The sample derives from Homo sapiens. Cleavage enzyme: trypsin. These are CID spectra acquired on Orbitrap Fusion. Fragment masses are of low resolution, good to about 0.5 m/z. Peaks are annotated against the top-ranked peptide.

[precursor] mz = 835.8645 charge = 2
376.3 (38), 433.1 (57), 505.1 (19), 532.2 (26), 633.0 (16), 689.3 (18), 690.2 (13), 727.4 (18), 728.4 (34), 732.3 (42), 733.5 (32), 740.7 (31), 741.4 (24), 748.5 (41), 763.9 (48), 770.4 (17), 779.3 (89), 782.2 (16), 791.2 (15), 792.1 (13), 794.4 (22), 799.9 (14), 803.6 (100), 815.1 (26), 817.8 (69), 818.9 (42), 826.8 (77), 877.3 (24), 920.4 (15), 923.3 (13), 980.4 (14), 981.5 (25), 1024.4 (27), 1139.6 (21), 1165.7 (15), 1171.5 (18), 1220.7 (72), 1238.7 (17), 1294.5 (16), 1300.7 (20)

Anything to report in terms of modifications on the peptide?
Yes, modified as follows: acetylation on the N-terminus, acetylation on K3 and oxidation on M5.

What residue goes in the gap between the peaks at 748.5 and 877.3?
Measured gap 128.8 versus residue mass 129.0: a match to glutamate (E).

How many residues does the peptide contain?
A total of 13 residues.

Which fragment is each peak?
433.1 [y3]; 532.2 [y4]; 748.5 [y6]; 770.4 [y12-H2O++]; 779.3 [y12++]; 794.4 [b6]; 826.8 [precursor-H2O++]; 877.3 [y7]; 923.3 [b7]; 1024.4 [y8]; 1139.6 [b9]; 1171.5 [y9]; 1238.7 [b10]; 1300.7 [y10]

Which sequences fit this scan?
1) (ac)-ASK(ac)EM(ox)FEDTVEER	99%